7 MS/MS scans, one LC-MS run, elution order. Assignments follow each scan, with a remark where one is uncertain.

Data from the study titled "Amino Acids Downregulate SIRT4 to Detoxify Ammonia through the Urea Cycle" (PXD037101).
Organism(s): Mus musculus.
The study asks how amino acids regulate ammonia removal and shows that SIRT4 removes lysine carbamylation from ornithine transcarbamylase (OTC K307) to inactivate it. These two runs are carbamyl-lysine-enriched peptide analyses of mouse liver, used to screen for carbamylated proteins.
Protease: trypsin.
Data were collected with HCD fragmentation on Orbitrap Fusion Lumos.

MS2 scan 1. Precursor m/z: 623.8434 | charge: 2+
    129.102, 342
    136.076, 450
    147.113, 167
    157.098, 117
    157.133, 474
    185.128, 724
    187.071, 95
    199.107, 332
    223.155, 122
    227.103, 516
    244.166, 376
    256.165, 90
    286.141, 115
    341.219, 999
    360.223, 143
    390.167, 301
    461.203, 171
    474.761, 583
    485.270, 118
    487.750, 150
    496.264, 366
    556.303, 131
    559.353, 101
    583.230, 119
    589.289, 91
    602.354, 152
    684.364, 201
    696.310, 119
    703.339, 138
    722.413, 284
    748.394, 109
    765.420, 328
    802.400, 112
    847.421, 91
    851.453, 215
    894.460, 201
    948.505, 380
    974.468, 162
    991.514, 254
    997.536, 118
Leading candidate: ALAPEYAK(+43.01)AAAK
Assignment confidence: 0.90
Next best: none
Fragment assignments:
- 147.113: y1
- 360.223: y4
- 765.420: y7
- 894.460: y8
- 991.514: y9
- 496.264: y9^2+
- 185.128: b2
- 256.165: b3
- 129.102: y1-18
- 748.394: y7-17
- 487.750: y9-17^2+
- 157.133: a2
- 390.167: internal PEY
- 461.203: internal APEY
- 703.339: internal PEYAK(+43.01)A
- 136.076: Y immonium

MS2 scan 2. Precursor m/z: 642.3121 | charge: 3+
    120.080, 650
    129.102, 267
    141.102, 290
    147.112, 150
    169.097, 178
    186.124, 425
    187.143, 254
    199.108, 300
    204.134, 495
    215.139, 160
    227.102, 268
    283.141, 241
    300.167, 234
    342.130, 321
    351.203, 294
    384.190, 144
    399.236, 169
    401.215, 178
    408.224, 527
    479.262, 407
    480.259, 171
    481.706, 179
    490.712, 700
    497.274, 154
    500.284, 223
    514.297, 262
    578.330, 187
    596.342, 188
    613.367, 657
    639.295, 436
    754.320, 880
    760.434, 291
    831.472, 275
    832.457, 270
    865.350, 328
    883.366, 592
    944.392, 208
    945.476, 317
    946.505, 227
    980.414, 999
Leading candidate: ITNK(+57.02)VFANPEDC(+57.02)AGFGK
Assignment confidence: 0.65
Next best: (+57.02)-ITNKVFANPEDC(+57.02)AGFGK 0.05
These differ only in where the modification sits.
Fragment assignments, taking the likeliest candidate:
- 147.112: y1
- 204.134: y2
- 351.203: y3
- 408.224: y4
- 479.262: y5
- 639.295: y6
- 754.320: y7
- 883.366: y8
- 980.414: y9
- 490.712: y9^2+
- 215.139: b2
- 514.297: b4
- 613.367: b5
- 760.434: b6
- 831.472: b7
- 129.102: y1-18
- 186.124: y2-18
- 865.350: y8-18
- 481.706: y9-18^2+
- 497.274: b4-17
- 596.342: b5-17
- 187.143: a2
- 199.108: internal PE-28
- 227.102: internal PE
- 283.141: internal ANP
- 300.167: internal NK(+57.02)
- 342.130: internal PED
- 399.236: internal NK(+57.02)V
- 401.215: internal TNK(+57.02)
- 500.284: internal TNK(+57.02)V
- 120.080: F immonium

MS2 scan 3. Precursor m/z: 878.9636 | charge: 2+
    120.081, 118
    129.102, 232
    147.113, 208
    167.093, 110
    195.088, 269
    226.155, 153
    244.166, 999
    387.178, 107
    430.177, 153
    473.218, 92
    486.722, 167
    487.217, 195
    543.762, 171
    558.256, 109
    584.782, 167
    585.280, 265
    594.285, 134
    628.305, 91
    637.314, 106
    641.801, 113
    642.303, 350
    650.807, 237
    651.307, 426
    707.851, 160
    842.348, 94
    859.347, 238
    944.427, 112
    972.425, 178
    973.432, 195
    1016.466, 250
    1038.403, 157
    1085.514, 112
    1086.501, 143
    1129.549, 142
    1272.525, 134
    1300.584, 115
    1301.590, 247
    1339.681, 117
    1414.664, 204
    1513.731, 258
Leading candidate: YGGHGYSHILTN(+0.98)IVPK
Assignment confidence: 0.45
Next best: YGGHGYSHILTNIVPK isolated at M+1 0.40
The extra dalton could be deamidation or an isotope peak.
Fragment assignments, taking the likeliest candidate:
- 147.113: y1
- 244.166: y2
- 859.347: b8
- 430.177: b8^2+
- 972.425: b9
- 486.722: b9^2+
- 1085.514: b10
- 1301.590: b12
- 651.307: b12^2+
- 1414.664: b13
- 707.851: b13^2+
- 1513.731: b14
- 129.102: y1-18
- 226.155: y2-18
- 584.782: b11-18^2+
- 642.303: b12-18^2+
- 167.093: internal GH-28
- 195.088: internal GH
- 973.432: b9 13C

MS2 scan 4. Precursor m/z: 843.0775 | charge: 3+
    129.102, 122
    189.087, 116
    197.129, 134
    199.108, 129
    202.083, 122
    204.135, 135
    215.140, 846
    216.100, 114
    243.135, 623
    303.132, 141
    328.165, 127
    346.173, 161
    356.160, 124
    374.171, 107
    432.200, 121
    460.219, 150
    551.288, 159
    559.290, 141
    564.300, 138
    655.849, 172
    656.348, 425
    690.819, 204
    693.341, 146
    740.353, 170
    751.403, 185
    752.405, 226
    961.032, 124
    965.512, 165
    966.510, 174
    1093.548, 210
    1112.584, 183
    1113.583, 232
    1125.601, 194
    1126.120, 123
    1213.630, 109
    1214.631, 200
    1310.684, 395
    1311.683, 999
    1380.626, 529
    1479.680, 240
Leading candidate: ELLESNFTLVGDDGTNKEATSTGK isolated at M+1
Assignment confidence: 0.80
Next best: ELLESN(+0.98)FTLVGDDGTNKEATSTGK 0.05
The extra dalton could be deamidation or an isotope peak.
Fragment assignments, taking the likeliest candidate:
- 204.135: y2
- 564.300: y6
- 693.341: y7
- 1093.548: y11
- 1380.626: y14
- 690.819: y14^2+
- 1479.680: y15
- 740.353: y15^2+
- 243.135: b2
- 129.102: y1-18
- 215.140: a2

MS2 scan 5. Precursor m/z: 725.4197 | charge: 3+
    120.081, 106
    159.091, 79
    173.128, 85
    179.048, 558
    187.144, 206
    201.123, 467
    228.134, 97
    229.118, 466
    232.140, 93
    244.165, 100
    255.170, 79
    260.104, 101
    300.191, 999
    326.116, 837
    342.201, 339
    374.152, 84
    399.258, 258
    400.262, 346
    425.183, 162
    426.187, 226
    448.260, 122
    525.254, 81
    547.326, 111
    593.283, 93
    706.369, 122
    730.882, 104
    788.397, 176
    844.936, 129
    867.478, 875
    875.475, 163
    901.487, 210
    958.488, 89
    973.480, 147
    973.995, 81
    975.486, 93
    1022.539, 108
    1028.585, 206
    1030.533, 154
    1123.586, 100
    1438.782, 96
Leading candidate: unidentified

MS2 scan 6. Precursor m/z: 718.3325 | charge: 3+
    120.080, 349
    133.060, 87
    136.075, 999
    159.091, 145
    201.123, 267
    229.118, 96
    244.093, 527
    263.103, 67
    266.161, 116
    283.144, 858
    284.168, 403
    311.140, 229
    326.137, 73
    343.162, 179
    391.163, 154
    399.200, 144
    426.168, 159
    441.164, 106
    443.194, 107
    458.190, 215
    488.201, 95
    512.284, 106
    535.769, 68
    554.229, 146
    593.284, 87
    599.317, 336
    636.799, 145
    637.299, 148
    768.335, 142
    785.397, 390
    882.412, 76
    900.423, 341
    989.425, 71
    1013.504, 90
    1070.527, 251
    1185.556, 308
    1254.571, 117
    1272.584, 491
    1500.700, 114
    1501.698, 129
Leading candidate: YFDQVDISN(+0.98)GLDWSLDHK
Assignment confidence: 0.99
Next best: none
Fragment assignments:
- 399.200: y3
- 512.284: y4
- 599.317: y5
- 785.397: y6
- 900.423: y7
- 1013.504: y8
- 1070.527: y9
- 535.769: y9^2+
- 1185.556: y10
- 593.284: y10^2+
- 1272.584: y11
- 636.799: y11^2+
- 1500.700: y13
- 311.140: b2
- 426.168: b3
- 554.229: b4
- 266.161: y2-18
- 882.412: y7-18
- 1254.571: y11-18
- 283.144: a2
- 201.123: internal IS
- 229.118: internal DI
- 244.093: internal DQ
- 263.103: internal FD
- 343.162: internal DQV
- 391.163: internal FDQ
- 458.190: internal DQVD
- 120.080: F immonium
- 136.075: Y immonium
- 159.091: W immonium
- 637.299: y11^2+ 13C
- 1501.698: y13 13C

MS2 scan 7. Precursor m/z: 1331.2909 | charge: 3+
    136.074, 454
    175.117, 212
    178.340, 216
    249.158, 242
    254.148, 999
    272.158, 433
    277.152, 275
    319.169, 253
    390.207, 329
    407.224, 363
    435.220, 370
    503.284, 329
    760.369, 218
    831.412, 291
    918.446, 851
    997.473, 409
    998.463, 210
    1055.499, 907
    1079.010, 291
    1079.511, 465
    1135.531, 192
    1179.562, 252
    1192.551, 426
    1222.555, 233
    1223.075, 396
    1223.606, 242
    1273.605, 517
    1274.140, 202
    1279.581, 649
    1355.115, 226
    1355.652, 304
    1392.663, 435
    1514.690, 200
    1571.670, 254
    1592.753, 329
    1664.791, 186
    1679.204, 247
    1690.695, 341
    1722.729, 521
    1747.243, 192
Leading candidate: ASLYLSTNN(+0.98)GNM(+15.99)YTSSLYGC(+57.02)LASLLSHHSAQELAGSR isolated at M+1
Assignment confidence: 0.40
Next best: ASLYLSTN(+0.98)NGNM(+15.99)YTSSLYGC(+57.02)LASLLSHHSAQELAGSR isolated at M+1 0.10; ASLYLSTNNGN(+0.98)M(+15.99)YTSSLYGC(+57.02)LASLLSHHSAQELAGSR isolated at M+1 0.10
Fragment assignments, taking the likeliest candidate:
- 175.117: y1
- 319.169: y3
- 390.207: y4
- 503.284: y5
- 831.412: y8
- 918.446: y9
- 1055.499: y10
- 1192.551: y11
- 1279.581: y12
- 1392.663: y13
- 997.473: y19^2+
- 1079.010: y20^2+
- 272.158: b3
- 435.220: b4
- 254.148: b3-18
- 1571.670: b29-18^2+
- 407.224: a4
- 136.074: Y immonium
- 1079.511: y20^2+ 13C